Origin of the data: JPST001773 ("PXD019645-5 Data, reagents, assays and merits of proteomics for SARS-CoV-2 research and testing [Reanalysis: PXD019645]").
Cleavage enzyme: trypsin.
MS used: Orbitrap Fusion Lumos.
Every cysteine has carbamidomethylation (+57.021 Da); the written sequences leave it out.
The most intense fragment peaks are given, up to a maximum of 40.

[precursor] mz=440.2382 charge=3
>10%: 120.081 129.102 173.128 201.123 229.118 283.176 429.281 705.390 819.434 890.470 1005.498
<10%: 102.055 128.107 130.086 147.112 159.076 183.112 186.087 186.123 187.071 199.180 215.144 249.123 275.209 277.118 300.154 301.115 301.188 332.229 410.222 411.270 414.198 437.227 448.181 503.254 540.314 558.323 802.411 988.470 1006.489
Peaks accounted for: 102.055 Imm-E, 120.081 Imm-F, 129.102 y1-18, 130.086 y1-17, 147.112 y1, 159.076 internal DA-28, 173.128 a2, 183.112 b2-18, 186.087 internal AN, 186.123 internal GK, 187.071 internal DA, 201.123 b2, 215.144 y4^2, 229.118 internal LD, 249.123 internal FE-28, 275.209 y2, 277.118 internal FE, 283.176 internal PGK, 300.154 internal LDA, 301.115 internal DAN, 332.229 y3, 410.222 y7^2, 411.270 y4-18, 414.198 internal LDAN, 429.281 y4, 437.227 y8-17^2, 448.181 internal DANF, 503.254 y9^2, 540.314 y5-18, 558.323 y5, 705.390 y6, 802.411 y7-17, 819.434 y7, 890.470 y8, 988.470 y9-17, 1005.498 y9
Call: SLLDANFEPGKK (0.99)
Chemical formula: C59H95N15O19
Calculated monoisotopic mass: 1317.6929 Da
Error: -0.1 ppm
Precursor neutral mass: 1317.693 Da
Order not fixed by the main ion series: S1-L2